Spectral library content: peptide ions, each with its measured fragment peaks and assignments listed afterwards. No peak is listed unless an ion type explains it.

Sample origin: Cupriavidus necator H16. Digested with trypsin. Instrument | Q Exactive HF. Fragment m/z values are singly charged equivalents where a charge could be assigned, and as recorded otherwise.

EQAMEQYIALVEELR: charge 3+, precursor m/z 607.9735
136.076 : 100 <imm. Y>; 829.485 : 42 <y7+>; 645.359 : 31 <y5+>; 546.286 : 30 <y4+>; 758.442 : 26 <y6+>
288.201 : 25 <y2+>; 175.119 : 19 <y1+>; 240.098 : 19 <b2-H2O+>; 311.135 : 16 <b3-H2O+>; 185.128 : 12 <IA internal>
157.134 : 11 <IA-CO internal>; 258.109 : 10 <b2+>; 717.284 : 10 <b6+>; 261.091 : 9 <ME internal>; 329.144 : 7 <b3+>
229.118 : 7 <VE internal>; 442.174 : 7 <b4-H2O+>; 104.053 : 6 <imm. M>; 101.072 : 6 <imm. Q>; 417.244 : 6 <y3+>
389.147 : 5 <MEQ internal>; 213.160 : 5 <LV internal>; 185.164 : 5 <LV-CO internal>
Probability correct: 99%

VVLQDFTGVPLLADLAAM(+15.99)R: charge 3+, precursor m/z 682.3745
699.382 : 100 <y7-CH4SO+>; 763.377 : 98 <y7+>; 171.149 : 89 <a2+>; 812.460 : 75 <y8-CH4SO+>; 199.144 : 75 <b2+>
876.456 : 65 <y8+>; 628.341 : 56 <y6-CH4SO+>; 577.310 : 52 <y5+>; 513.314 : 52 <y5-CH4SO+>; 1022.599 : 49 <y10-CH4SO+>
692.341 : 49 <y6+>; 175.120 : 39 <y1+>; 860.446 : 36 <b8+>; 324.228 : 36 <PLL internal>; 1086.600 : 33 <y10+>
120.081 : 32 <imm. F>; 329.192 : 31 <y3-CH4SO+>; 464.230 : 31 <y4+>; 959.516 : 27 <b9+>; 510.293 : 27 <PLLAD internal>
300.156 : 24 <LAD internal>; 393.194 : 24 <y3+>; 357.174 : 19 <LQD internal>; 101.072 : 14 <imm. Q>
Probability correct: 99%

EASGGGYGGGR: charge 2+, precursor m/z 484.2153
173.092 : 100 <a2+>; 346.183 : 80 <y4+>; 767.340 : 71 <y9+>; 136.076 : 56 <imm. Y>; 680.313 : 53 <y8+>
623.292 : 43 <y7+>; 183.076 : 41 <b2-H2O+>; 102.055 : 39 <a1+>; 145.061 : 35 <SG internal>; 201.087 : 28 <b2+>
509.245 : 27 <y5+>; 566.269 : 22 <y6+>; 175.119 : 19 <y1+>; 327.134 : 17 <b4-H2O+>; 270.109 : 14 <b3-H2O+>
289.162 : 14 <y3+>; 202.084 : 14 <SGG internal>; 115.050 : 14 <GG internal>; 117.066 : 12 <SG-CO internal>; 158.092 : 12 <y1-NH3+>
159.076 : 10 <AS internal>
Probability correct: 99%